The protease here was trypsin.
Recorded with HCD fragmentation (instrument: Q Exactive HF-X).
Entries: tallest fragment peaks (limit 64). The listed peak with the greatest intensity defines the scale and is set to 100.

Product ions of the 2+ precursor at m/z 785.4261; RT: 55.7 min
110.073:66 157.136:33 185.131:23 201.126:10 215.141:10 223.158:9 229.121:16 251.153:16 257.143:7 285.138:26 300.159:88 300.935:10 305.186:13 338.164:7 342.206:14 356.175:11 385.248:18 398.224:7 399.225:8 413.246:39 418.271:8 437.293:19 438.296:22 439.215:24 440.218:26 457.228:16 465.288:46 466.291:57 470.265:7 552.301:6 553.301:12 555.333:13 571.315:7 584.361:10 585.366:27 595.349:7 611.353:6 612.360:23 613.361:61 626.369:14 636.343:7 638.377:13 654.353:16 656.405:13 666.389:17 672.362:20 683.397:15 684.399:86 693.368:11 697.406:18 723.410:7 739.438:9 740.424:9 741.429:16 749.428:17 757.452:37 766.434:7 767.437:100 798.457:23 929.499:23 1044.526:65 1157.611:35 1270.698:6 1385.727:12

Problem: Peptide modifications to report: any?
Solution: No modification to report.

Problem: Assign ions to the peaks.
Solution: 305.186 y3, 418.271 y4, 555.333 y5, 626.369 y6, 697.406 y7, 798.457 y8, 929.499 y9, 1044.526 y10, 1157.611 y11, 1270.698 y12, 1385.727 y13, 693.368 y13²⁺, 185.131 b2, 300.159 b3, 413.246 b4, 201.126 y2-NH3, 157.136 a2, 385.248 a4, 342.206 int. IDL, 110.073 imm(H)

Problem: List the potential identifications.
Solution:
1. AIDLLDMTAAHLSAK	0.99

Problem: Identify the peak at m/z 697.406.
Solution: The m/z 697.406 peak is y7, meaning the last 7 residues (AAHLSAK), charge 1+.